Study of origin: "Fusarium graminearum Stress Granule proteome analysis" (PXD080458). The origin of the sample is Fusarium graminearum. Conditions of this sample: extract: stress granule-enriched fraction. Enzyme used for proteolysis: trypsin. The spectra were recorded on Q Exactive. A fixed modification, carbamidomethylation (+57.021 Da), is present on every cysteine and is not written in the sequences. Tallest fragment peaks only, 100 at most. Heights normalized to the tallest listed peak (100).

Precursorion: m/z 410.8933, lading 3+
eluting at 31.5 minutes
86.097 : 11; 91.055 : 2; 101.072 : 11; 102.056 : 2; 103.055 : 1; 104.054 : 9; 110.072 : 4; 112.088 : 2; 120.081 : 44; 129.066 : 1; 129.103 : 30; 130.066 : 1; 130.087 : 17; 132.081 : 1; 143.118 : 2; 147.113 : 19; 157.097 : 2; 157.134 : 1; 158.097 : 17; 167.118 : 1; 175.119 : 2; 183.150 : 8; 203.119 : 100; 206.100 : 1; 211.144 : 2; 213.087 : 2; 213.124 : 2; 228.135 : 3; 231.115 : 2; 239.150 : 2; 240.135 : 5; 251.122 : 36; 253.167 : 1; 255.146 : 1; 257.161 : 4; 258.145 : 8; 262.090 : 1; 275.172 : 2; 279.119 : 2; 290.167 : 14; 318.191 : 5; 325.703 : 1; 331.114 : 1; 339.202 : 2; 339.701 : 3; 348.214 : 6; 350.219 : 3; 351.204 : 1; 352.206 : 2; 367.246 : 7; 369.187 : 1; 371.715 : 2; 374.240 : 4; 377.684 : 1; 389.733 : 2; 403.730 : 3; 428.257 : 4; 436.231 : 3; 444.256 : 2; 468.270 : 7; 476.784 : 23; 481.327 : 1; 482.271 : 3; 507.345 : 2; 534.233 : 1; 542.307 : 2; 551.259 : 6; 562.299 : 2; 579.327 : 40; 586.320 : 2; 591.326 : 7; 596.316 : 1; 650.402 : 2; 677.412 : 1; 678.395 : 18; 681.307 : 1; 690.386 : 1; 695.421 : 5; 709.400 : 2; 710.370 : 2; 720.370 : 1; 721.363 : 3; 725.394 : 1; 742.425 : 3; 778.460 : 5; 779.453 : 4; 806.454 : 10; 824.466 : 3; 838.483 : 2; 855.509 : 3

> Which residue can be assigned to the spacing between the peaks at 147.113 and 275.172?
The peaks are 128.059 apart, matching glutamine (Q) with residue mass 128.059.

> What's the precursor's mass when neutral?
1229.658 Da, from (m/z − 1.00728) × 3.

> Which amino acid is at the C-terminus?
Lysine, i.e. K.

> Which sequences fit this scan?
FMPIRPDVQK
Estimated probability: 99%
Also possible: n/a

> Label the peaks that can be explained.
ion	m/z
F immonium	120.08
int. PIRPD	579.33
a2	251.12
y1-H2O	129.10
y8++	476.78
y1	147.11
int. PIRPDV	678.40
y1-NH3	130.09
Q immonium	101.07
L/I immonium	86.10
M immonium	104.05
y2-NH3	258.15
int. PIR	367.25
y8-NH3++	468.27
y8+++	318.19
y7++	428.26
y2-H2O	257.16
y3	374.24
int. IRPD	482.27
y6	742.43
y7	855.51
y5	586.32
b2	279.12
y2	275.17
y9++	542.31
R-NH3 immonium	112.09
y7-NH3	838.48
y6++	371.72
int. RPD	369.19